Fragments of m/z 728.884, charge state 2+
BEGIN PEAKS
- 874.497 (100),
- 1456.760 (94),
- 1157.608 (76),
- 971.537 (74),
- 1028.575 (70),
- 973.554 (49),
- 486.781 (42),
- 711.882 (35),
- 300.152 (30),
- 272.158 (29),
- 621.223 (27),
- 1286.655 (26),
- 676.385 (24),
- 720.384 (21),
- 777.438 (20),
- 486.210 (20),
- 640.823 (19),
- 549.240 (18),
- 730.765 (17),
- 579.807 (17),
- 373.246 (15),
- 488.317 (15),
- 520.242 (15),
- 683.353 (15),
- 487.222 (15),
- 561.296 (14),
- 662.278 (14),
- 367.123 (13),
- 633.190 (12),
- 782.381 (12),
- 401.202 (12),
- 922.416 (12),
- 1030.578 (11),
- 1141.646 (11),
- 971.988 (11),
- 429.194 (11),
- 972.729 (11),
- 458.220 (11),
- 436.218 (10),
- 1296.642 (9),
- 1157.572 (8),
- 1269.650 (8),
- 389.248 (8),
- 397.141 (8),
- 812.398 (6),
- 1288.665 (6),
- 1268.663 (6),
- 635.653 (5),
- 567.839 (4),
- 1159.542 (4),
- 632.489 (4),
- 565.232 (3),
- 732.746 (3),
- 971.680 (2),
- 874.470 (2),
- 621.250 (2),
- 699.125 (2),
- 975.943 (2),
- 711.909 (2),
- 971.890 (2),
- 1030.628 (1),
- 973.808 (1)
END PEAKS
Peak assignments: 389.248 [y3], 488.317 [y4], 676.385 [y6], 777.438 [y7], 874.497 [y8], 971.537 [y9], 1028.575 [y10], 1157.608 [y11], 1286.655 [y12], 300.152 [b2], 429.194 [b3], 486.210 [b4], 1268.663 [y12-H2O], 1269.650 [y12-NH3], 272.158 [a2], 401.202 [a3], 458.220 [a4], 720.384 [precursor-NH3++], 1456.760 [precursor]
Sequence: [Carbamidomethyl]-LEEGPPTSTVLTR - favoured, 80%

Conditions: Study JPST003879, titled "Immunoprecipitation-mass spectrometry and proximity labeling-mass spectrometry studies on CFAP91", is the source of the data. The sample material stems from Mus musculus. Sample conditions: method: nanoLC-MS/MS, timsTOF Pro. Digestion: trypsin.